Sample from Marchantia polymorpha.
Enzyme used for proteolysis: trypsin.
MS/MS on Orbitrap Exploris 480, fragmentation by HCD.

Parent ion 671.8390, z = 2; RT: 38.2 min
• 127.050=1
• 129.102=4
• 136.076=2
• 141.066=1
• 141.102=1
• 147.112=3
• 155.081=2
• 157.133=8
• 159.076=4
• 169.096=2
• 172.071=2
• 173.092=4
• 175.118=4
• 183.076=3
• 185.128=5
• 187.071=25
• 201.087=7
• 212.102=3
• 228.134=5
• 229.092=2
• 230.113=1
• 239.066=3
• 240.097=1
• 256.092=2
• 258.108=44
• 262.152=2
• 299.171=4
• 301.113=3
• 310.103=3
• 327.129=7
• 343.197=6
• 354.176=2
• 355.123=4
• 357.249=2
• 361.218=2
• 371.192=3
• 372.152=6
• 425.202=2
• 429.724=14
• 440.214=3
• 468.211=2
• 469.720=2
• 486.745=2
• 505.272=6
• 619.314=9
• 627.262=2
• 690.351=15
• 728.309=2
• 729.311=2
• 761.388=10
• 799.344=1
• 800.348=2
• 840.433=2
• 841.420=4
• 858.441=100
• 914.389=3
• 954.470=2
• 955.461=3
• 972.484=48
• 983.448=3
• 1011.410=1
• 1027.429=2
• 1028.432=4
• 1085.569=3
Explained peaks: 141.102 = int(PA-CO); 157.133 = int(AI-CO); 159.076 = a2; 169.096 = int(PA); 172.071 = int(NG); 173.092 = int(EA-CO); 175.118 = y1; 183.076 = int(EA-H2O); 185.128 = int(AI); 187.071 = b2; 201.087 = int(EA); 212.102 = int(NP); 228.134 = int(IN); 230.113 = a3; 240.097 = b3-H2O; 258.108 = b3; 262.152 = y2; 299.171 = int(AIN); 343.197 = a4; 354.176 = int(NPAA); 361.218 = y3; 371.192 = b4; 429.724 = y9^2; 468.211 = b5-NH3; 486.745 = y10^2; 505.272 = y5; 619.314 = y6; 690.351 = y7; 761.388 = y8; 840.433 = y9-H2O; 841.420 = y9-NH3; 858.441 = y9; 954.470 = y10-H2O; 955.461 = y10-NH3; 972.484 = y10; 1085.569 = y11
Interpretation: GEAINPAANGSVSR
Est. probability: 99%
Elemental formula: C54H91N19O21; Precursor error: -0.2 ppm